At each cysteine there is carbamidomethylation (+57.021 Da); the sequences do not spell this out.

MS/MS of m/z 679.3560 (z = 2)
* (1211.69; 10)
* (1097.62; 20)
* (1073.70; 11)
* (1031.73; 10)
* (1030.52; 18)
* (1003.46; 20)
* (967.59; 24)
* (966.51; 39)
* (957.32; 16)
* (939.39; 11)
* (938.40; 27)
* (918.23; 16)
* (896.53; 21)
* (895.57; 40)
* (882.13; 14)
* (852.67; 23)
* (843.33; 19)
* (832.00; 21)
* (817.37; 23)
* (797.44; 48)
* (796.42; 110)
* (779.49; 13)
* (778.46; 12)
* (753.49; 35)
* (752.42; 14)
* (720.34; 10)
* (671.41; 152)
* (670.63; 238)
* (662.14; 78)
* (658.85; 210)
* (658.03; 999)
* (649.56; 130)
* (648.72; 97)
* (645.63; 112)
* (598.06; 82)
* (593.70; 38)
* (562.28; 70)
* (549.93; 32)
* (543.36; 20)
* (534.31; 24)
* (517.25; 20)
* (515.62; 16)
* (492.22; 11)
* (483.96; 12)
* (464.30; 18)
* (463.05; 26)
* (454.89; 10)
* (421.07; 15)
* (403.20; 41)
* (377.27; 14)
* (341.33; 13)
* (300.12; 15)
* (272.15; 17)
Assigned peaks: 796.42 y7 | 895.57 y8 +V | 966.51 y9 +A | 1097.62 y10 +M | 598.06 y11(2+) +P | 463.05 b4 | 562.28 b5 +V | 534.31 a5 | 670.63 parent-18(2+) | 797.44 y7 M+1 | 896.53 y8 M+1 | 967.59 y9 M+1
Top candidate: YPMAVGLNK(+43.01)GHK (favoured)

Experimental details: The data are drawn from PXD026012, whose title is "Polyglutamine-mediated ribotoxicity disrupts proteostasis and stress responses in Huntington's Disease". Species in the dataset: Homo sapiens and Mus musculus. Sample conditions: method: CID, ion trap MS/MS peak list (MaxQuant). Proteolysis: trypsin. Fragment masses are of low resolution, good to about 0.5 m/z.